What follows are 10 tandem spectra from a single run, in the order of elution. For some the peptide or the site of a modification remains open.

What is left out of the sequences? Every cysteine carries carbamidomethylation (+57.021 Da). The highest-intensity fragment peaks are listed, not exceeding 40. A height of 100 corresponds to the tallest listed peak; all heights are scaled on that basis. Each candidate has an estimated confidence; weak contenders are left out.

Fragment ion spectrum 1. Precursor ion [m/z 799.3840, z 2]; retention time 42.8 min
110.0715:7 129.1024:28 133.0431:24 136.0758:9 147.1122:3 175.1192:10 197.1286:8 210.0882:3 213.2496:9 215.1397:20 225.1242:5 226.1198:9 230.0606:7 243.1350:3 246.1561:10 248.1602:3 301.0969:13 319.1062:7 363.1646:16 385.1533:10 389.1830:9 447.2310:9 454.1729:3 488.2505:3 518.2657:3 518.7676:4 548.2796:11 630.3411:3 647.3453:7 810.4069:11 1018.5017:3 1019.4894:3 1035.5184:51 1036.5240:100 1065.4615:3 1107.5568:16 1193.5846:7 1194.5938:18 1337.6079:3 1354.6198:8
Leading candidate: MKEDGTFGTGPLDTK with an M+1 precursor
Conf.: uncertain, 50%
Ion assignments: [(129.1024, "y1-H2O"), (147.1122, "y1"), (248.1602, "y2"), (363.1646, "int. GTFG"), (389.1830, "b3"), (518.7676, "y10^2+"), (630.3411, "y6"), (1018.5017, "y10-H2O"), (1019.4894, "y10-NH3"), (1036.5240, "y10"), (1337.6079, "y13")]

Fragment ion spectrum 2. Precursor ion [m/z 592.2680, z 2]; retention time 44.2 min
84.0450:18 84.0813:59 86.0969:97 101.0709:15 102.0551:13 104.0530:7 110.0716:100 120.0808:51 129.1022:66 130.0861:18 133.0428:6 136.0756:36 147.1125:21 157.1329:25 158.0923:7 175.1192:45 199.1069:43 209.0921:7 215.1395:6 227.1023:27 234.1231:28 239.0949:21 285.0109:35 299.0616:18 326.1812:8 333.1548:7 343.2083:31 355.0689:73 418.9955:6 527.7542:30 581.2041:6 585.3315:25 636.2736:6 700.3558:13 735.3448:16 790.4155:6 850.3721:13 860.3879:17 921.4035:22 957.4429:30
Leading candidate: NFADVAGEGM[Oxidation]R with an M+1 precursor
Conf.: favoured, 80%
Ion assignments: [(84.0450, "immonium E-H2O"), (102.0551, "immonium E"), (104.0530, "immonium M"), (120.0808, "immonium F"), (158.0923, "y1-NH3"), (175.1192, "y1"), (234.1231, "a2"), (333.1548, "b3"), (636.2736, "y6"), (735.3448, "y7"), (850.3721, "y8"), (921.4035, "y9")]

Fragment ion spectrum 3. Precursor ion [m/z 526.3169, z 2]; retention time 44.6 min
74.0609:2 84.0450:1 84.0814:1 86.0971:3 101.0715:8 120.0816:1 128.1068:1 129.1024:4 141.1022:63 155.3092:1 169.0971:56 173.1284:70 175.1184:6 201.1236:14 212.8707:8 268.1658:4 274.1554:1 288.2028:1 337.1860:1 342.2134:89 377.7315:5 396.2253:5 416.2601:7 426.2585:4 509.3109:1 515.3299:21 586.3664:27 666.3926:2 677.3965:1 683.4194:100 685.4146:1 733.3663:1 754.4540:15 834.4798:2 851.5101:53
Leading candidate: TVPAPAVQIR
Conf.: secure, 99%
Ion assignments: [(74.0609, "a1"), (84.0450, "immonium Q-NH3"), (86.0971, "immonium L/I"), (101.0715, "immonium Q"), (141.1022, "int. PA-CO"), (169.0971, "int. PA"), (173.1284, "a2"), (175.1184, "y1"), (201.1236, "b2"), (268.1658, "int. VPA"), (288.2028, "y2"), (337.1860, "int. PAPA"), (342.2134, "y6^2+"), (377.7315, "y7^2+"), (396.2253, "int. PAVQ"), (416.2601, "y3"), (426.2585, "y8^2+"), (509.3109, "int. PAVQI"), (515.3299, "y4"), (586.3664, "y5"), (666.3926, "y6-NH3"), (683.4194, "y6"), (754.4540, "y7"), (834.4798, "y8-NH3"), (851.5101, "y8")]

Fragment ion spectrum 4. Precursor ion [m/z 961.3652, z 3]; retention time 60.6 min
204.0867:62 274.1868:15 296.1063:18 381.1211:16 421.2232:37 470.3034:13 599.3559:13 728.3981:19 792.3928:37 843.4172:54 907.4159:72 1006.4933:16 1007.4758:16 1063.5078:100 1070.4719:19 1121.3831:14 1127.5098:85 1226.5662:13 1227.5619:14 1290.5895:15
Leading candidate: LTCNCECGGSYECYGYDEEIM[Oxidation]VR with an M+1 precursor
Conf.: favoured, 70%
Close rivals: LTCN[Deamidated]CECGGSYECYGYDEEIM[Oxidation]VR, outside chance, 20%
The extra dalton could be deamidation or an isotope peak.
Ion assignments for the leading candidate: [(274.1868, "y2"), (381.1211, "int. CYG"), (421.2232, "y3"), (599.3559, "y5-CH4SO"), (728.3981, "y6-CH4SO"), (792.3928, "y6"), (843.4172, "y7-CH4SO"), (907.4159, "y7"), (1063.5078, "y9-CH4SO"), (1070.4719, "y8"), (1121.3831, "b10-H2O"), (1127.5098, "y9"), (1226.5662, "y10-CH4SO"), (1227.5619, "y10-CH4SO 13C"), (1290.5895, "y10")]

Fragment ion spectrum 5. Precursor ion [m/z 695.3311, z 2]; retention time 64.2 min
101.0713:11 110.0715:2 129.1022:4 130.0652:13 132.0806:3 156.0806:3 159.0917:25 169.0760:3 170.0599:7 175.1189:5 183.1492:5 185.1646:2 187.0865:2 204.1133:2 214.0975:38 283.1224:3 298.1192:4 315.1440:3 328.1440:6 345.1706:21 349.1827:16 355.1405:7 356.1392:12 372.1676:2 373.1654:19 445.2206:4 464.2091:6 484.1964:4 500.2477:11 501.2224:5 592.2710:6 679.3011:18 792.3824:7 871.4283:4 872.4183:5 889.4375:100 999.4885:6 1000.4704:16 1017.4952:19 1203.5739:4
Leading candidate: WWQPLSQDSSR
Conf.: favoured, 75%
Ion assignments: [(101.0713, "immonium Q"), (159.0917, "immonium W"), (175.1189, "y1"), (315.1440, "int. WQ"), (345.1706, "a2"), (349.1827, "y3"), (373.1654, "b2"), (445.2206, "y8^2+"), (464.2091, "y4"), (484.1964, "b3-NH3"), (500.2477, "y9-H2O^2+"), (501.2224, "b3"), (592.2710, "y5"), (679.3011, "y6"), (792.3824, "y7"), (871.4283, "y8-H2O"), (872.4183, "y8-NH3"), (889.4375, "y8"), (999.4885, "y9-H2O"), (1000.4704, "y9-NH3"), (1017.4952, "y9"), (1203.5739, "y10")]

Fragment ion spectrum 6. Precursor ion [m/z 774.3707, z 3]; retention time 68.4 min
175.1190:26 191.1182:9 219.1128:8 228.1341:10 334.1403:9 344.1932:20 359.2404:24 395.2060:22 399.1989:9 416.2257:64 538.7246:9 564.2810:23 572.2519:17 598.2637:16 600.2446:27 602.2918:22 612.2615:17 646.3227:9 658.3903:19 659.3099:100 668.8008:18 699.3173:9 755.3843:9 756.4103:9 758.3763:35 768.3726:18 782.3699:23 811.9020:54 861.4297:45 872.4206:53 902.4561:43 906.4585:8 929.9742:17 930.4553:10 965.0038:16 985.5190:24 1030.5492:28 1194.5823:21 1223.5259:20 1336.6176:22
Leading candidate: unidentified

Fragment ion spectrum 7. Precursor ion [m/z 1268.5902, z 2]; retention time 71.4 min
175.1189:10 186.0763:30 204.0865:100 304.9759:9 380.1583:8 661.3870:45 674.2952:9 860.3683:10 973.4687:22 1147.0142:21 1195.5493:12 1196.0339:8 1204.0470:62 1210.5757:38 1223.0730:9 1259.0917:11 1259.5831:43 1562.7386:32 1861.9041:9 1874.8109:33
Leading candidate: DRCLEWLPTGWSEEDCVVRK with an M+1 precursor
Conf.: probable, 90%
Ion assignments: [(661.3870, "y5"), (674.2952, "b5"), (860.3683, "b6"), (973.4687, "b7"), (1210.5757, "y19^2+"), (1259.0917, "prec-H2O^2+"), (1259.5831, "prec-NH3^2+"), (1562.7386, "y13"), (1861.9041, "y15"), (1874.8109, "b15")]

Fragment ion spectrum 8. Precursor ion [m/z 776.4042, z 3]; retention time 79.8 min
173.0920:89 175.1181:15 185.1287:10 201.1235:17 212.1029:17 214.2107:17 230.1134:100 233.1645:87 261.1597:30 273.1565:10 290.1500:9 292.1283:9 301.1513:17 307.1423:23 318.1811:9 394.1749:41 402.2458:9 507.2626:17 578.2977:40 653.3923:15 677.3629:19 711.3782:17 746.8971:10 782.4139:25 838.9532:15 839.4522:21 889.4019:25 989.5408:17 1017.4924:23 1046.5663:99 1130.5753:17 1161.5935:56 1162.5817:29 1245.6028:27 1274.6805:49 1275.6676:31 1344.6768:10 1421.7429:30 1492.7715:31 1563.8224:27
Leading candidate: TAGAGSGFLAAFIDGPSKVALSCK with an M+2 precursor
Conf.: secure, 99%
Ion assignments: [(173.0920, "b2"), (185.1287, "int. LA"), (201.1235, "int. LS"), (212.1029, "b3-H2O"), (230.1134, "b3"), (233.1645, "int. FL-CO"), (261.1597, "int. FL"), (273.1565, "a4"), (290.1500, "int. AAF"), (292.1283, "int. SGF"), (301.1513, "b4"), (307.1423, "y2"), (318.1811, "int. GFL"), (394.1749, "y3"), (507.2626, "y4"), (578.2977, "y5"), (677.3629, "y6"), (711.3782, "y13^2+"), (746.8971, "y14^2+"), (782.4139, "y15^2+"), (838.9532, "y16^2+"), (839.4522, "y16^2+ 13C"), (989.5408, "y9"), (1046.5663, "y10"), (1161.5935, "y11"), (1274.6805, "y12"), (1421.7429, "y13"), (1492.7715, "y14"), (1563.8224, "y15")]

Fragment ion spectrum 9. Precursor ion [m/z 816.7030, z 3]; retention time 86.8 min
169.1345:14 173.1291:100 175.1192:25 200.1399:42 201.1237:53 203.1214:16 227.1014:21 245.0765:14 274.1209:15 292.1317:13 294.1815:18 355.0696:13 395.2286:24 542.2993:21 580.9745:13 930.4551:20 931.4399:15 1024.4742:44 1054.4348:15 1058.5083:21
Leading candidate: SLDPEGFGYYM[Oxidation]IQDCIFTFK with an M+1 precursor
Conf.: probable, 90%
Ion assignments: [(173.1291, "a2"), (201.1237, "b2"), (227.1014, "int. PE"), (274.1209, "int. CI"), (294.1815, "y2"), (395.2286, "y3"), (542.2993, "y4"), (930.4551, "y7"), (1058.5083, "y8")]

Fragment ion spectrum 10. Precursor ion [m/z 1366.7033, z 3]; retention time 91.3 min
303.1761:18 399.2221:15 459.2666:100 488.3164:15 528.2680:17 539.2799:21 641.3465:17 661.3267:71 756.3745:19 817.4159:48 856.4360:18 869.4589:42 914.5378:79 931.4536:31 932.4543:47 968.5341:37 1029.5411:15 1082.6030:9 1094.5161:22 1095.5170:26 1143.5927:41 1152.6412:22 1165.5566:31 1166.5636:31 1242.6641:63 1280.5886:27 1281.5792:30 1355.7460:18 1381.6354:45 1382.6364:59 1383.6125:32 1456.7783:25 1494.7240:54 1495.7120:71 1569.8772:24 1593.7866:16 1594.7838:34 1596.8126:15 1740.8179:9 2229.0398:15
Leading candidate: LM[Oxidation]ESWGTETQYTPIPAEIQSTFLTIVNDPTLDVTLR with an M+2 precursor
Conf.: uncertain, 50%
Close rivals: LMESW[Oxidation]GTETQYTPIPAEIQSTFLTIVNDPTLDVTLR with an M+2 precursor, outside chance, 5%
Same sequence; the site is what is uncertain.
Ion assignments for the leading candidate: [(488.3164, "y4"), (539.2799, "int. PAEIQ"), (1143.5927, "y10"), (1242.6641, "y11"), (1355.7460, "y12"), (1569.8772, "y14")]

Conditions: organism=Dreissena polymorpha. Enzymatic digestion was performed using trypsin. Instrument | Q Exactive HF.